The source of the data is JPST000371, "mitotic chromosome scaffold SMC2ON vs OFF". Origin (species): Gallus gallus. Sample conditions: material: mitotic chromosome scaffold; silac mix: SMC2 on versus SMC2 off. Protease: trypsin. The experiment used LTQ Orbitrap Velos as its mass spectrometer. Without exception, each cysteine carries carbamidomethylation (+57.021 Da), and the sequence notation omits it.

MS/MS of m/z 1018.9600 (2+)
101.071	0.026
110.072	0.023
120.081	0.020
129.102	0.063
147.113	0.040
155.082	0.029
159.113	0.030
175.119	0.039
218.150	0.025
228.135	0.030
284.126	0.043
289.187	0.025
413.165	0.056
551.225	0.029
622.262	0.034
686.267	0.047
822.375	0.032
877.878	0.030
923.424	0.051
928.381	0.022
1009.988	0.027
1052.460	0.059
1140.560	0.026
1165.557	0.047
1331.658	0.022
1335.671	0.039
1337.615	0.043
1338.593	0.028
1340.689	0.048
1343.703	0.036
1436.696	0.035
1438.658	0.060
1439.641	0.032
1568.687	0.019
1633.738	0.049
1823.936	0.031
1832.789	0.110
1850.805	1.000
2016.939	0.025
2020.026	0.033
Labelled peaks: y1 at 175.119, y4 at 551.225, y5 at 622.262, y7 at 822.375, y8 at 923.424, y9 at 1052.460, y10 at 1165.557, y12 at 1337.615, y13 at 1438.658, y17 at 1850.805, y17-H2O at 1832.789, a2 at 159.113, internal PG at 155.082, internal PGE at 284.126, internal PGEE at 413.165
Best hit: SVPGEETGDLETSLASECR
Certainty: 0.99
Calculated mass: 2035.9004 Da; Mass error: +2.5 ppm; Intensity explained: 67%; Bonds covered: 10 of 18; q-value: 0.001; From protein: SON DNA and RNA binding protein (SON, A0A8V0YE42); Species: Gallus gallus; Precursor neutral mass: 2035.905 Da; Order not shown by the fragments: S1-V2, P3-E6, G8-D9, S13-L14, S16-C18